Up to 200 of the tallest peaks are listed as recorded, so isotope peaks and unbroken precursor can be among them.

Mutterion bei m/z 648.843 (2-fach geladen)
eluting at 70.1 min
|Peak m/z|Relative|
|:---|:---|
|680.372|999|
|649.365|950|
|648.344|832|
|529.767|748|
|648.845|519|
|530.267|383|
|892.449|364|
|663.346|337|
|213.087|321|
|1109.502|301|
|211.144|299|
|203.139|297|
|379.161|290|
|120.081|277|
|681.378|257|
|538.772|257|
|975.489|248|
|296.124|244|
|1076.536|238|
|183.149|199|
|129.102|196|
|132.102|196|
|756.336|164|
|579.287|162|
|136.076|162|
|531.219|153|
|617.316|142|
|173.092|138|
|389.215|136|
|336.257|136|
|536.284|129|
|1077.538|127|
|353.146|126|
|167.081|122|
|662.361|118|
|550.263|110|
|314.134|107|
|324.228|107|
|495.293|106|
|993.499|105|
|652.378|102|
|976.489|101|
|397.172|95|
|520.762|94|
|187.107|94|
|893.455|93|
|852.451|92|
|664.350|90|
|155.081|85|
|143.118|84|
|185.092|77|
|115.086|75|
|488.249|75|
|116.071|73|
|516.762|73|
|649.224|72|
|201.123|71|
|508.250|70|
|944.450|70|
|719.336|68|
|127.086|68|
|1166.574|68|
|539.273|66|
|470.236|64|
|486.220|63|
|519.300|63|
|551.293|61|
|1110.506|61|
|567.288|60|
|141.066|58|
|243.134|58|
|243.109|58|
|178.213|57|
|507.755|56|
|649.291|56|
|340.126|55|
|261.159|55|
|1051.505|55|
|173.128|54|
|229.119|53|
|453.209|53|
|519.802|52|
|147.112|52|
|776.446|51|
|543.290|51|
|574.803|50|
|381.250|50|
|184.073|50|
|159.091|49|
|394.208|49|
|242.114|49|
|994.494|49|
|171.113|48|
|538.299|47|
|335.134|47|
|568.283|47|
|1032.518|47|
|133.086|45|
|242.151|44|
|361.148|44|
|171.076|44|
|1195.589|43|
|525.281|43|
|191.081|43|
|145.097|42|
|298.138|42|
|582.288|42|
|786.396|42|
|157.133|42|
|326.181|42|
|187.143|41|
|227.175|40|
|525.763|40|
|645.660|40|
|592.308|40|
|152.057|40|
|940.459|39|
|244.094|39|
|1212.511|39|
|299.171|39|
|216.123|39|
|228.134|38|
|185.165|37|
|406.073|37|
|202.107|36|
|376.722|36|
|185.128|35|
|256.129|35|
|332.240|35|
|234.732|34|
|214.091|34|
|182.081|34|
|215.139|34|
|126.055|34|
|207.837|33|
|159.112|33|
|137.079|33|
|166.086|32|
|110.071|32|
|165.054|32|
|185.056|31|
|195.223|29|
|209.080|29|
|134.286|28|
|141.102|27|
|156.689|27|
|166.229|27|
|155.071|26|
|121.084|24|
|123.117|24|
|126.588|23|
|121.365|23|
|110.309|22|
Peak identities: 132.10 -> y1 +L, 203.14 -> y2 +A, 617.32 -> y6, 211.14 -> b2 +PI, 324.23 -> b3 +I, 381.25 -> b4 +G, 495.29 -> b5 +N, 680.37 -> b8 +GGA, 892.45 -> b10 +PD, 993.50 -> b11 +T, 185.13 -> y2-H2O, 592.31 -> b7-NH3, 662.36 -> b8-H2O, 663.35 -> b8-NH3, 975.49 -> b11-H2O, 1076.54 -> b12-H2O, 183.15 -> a2, 652.38 -> a8, 648.85 -> precursor++, 296.12 -> int PDT-H2O, 314.13 -> int PDT, 486.22 -> int PDTTA, 664.35 -> b8-NH3 isotope, 681.38 -> b8 isotope, 893.46 -> b10 isotope, 976.49 -> b11-H2O isotope, 994.49 -> b11 isotope, 1077.54 -> b12-H2O isotope
Peptide candidates: {"PIIGNGGAPDTTAL": 0.99}
Mods: none
Calculated mass: 1295.6721 Da
Share of listed intensity explained: 34%
Bonds covered: 9 of 13
From protein: Carbamoyl-phosphate synthase [ammonia], mitochondrial (CPS1, P31327)
Species: Homo sapiens

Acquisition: The analysed material came from Homo sapiens. The sample: extract: HLA-I bound peptides (immunoprecipitation). Measurement was carried out with no protease digestion. Run on Orbitrap Fusion Lumos, fragmented with HCD.